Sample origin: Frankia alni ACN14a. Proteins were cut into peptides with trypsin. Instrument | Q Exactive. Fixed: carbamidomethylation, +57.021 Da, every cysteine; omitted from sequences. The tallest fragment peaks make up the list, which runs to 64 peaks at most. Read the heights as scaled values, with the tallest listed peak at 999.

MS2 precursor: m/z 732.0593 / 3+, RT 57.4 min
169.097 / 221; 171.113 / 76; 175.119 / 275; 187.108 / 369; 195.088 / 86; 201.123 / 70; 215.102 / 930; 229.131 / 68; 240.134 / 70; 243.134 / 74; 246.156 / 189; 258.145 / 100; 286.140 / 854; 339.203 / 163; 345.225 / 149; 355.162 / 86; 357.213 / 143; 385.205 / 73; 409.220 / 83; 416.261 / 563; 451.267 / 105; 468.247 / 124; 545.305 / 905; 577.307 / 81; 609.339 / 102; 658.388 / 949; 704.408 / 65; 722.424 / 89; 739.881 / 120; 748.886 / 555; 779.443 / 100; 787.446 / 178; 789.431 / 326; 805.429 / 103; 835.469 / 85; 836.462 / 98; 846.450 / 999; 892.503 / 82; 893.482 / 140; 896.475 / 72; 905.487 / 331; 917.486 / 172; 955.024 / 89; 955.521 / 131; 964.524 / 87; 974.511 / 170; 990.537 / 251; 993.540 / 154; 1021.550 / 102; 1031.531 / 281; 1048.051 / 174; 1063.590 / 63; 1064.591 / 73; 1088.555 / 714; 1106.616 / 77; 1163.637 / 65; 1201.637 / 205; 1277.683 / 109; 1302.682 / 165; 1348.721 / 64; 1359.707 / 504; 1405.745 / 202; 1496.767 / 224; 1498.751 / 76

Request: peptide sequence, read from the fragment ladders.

Converting the precursor at m/z 732.0593 (3+) to neutral mass gives 2193.156 Da.

y ions in order from the C-terminus, measured from water plus a proton (19.018):
y1 175.119: +156.101 = R
y2 246.156: +71.037 = A
y3 345.225: +99.069 = V
y4 416.261: +71.036 = A
y5 545.305: +129.044 = E
y6 658.388: +113.083 = L/I
y7 789.431: +131.043 = M
y8 846.450: +57.019 = G
y9 917.486: +71.036 = A
y10 974.511: +57.025 = G
y11 1031.531: +57.020 = G
y12 1088.555: +57.024 = G
y13 1201.637: +113.082 = L/I
y14 1302.682: +101.045 = T
y15 1359.707: +57.025 = G
y16 1496.767: +137.060 = H
From the last y ion up to MH+: 697.40 = residues left unassigned

Here is the b series, read from the N-terminus and starting from a proton (1.007):
b2 215.102: +214.095 = a gap that fits D + V (order open)
b3 286.140: +71.038 = A
b4 385.205: +99.065 = V
b? 835.469: +450.264 = residues left unassigned
b? 993.540: +158.071 = a gap that fits A + S, or G + T (order open)
b? 1106.616: +113.076 = L/I
b? 1163.637: +57.021 = G
b? 1277.683: +114.046 = perhaps N, or G + G
b? 1348.721: +71.038 = A
b? 1405.745: +57.024 = G

From b 385.205, y 1496.767 and the neutral mass: 313.20 = residues left unassigned

Sequence with mass gaps: <gap 214.095>AV<gap 313.20>HGTLGGGAGMLEAVAR. Any L could be I.

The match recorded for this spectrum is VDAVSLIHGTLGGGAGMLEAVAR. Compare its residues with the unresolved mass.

VD accounts for the 214.095 gap (calc. 214.095).
SLI accounts for the 313.20 gap (calc. 313.200).
Calculated mass 2193.158 Da; observed 2193.156 Da.

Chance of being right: 99%
Fragment assignments: {"846.450": "y8", "658.388": "y6", "215.102": "b2", "545.305": "y5", "286.140": "b3", "1088.555": "y12", "416.261": "y4", "748.886": "y16++", "1359.707": "y15", "187.108": "a2", "905.487": "y19++", "789.431": "y7", "1031.531": "y11", "175.119": "y1", "990.537": "y21++", "1496.767": "y16", "1201.637": "y13", "1405.745": "b16", "246.156": "y2", "1048.051": "y22++", "917.486": "y9", "974.511": "y10", "1302.682": "y14", "993.540": "b10", "345.225": "y3", "357.213": "a4", "955.521": "y20++ iso1", "739.881": "y16-H2O++", "1277.683": "b14", "451.267": "SLIH internal", "805.429": "y17++", "258.145": "a3", "955.024": "y20++", "195.088": "HG internal", "835.469": "b8", "409.220": "IHGT internal", "1106.616": "b11", "171.113": "AV internal", "243.134": "LE internal", "385.205": "b4", "896.475": "y19-H2O++", "201.123": "SL internal", "229.131": "y2-NH3", "1163.637": "b12", "1348.721": "b15"}